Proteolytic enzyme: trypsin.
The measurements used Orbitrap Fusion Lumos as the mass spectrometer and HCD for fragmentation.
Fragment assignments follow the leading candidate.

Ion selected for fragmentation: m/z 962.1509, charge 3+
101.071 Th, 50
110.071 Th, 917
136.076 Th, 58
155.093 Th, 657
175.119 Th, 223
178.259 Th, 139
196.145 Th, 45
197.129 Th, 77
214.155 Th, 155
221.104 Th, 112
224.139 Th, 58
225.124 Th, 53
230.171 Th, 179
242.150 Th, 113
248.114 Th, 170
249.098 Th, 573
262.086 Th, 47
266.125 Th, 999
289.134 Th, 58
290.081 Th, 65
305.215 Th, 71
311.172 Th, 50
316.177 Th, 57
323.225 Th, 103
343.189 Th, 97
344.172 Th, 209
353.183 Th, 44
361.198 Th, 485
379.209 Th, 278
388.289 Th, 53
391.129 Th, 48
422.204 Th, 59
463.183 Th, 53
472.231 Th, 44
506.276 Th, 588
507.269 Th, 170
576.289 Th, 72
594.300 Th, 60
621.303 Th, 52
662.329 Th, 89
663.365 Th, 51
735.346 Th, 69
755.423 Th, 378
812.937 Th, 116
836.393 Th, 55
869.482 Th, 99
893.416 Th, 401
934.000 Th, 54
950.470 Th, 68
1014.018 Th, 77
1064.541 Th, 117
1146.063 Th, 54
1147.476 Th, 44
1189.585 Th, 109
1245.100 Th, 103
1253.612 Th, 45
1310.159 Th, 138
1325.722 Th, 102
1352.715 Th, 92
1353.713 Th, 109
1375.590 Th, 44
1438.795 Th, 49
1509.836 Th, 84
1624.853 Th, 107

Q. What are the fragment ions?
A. y(1)+ at 175.119, y(4)+ at 506.276, y(5)+ at 621.303, y(6)+ at 735.346, y(7)+ at 836.393, y(8)+ at 893.416, y(9)+ at 1325.722, y(9)++ at 663.365, y(10)+ at 1438.795, y(11)+ at 1509.836, y(11)++ at 755.423, y(12)+ at 1624.853, y(12)++ at 812.937, y(13)++ at 869.482, y(14)++ at 934.000, y(15)++ at 1014.018, y(16)++ at 1064.541, y(17)++ at 1146.063, y(18)++ at 1189.585, y(19)++ at 1253.612, y(20)++ at 1310.159, b(2)+ at 266.125, b(3)+ at 379.209, b(4)+ at 507.269, b(5)+ at 594.300, b(9)+ at 1147.476, b(11)+ at 1375.590, y(2)-NH3+ at 289.134, y(19)-NH3++ at 1245.100, b(2)-H2O+ at 248.114, b(2)-NH3+ at 249.098, b(3)-H2O+ at 361.198, b(5)-H2O+ at 576.289, int. QI-CO at 214.155, int. QI at 242.150, int. TC(cam) at 262.086, int. C(cam)E at 290.081, int. TC(cam)E at 391.129, imm Q at 101.071, imm H at 110.071, imm Y at 136.076, tag ion at 305.215

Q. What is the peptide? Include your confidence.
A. {"HQIQSYTC(cam)EIDALK(tmtpro)GTNDSLMR": 0.99}

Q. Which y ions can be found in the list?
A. y1, y4, y5, y6, y7, y8, y9, y10, y11, y12, y13, y14, y15, y16, y17, y18, y19 and y20.

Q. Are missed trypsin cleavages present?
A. 1: after K14.

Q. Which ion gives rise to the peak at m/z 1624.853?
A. That's y(12)+ at m/z 1624.853, in other words the last 12 residues (DALKGTNDSLMR), charge 1+.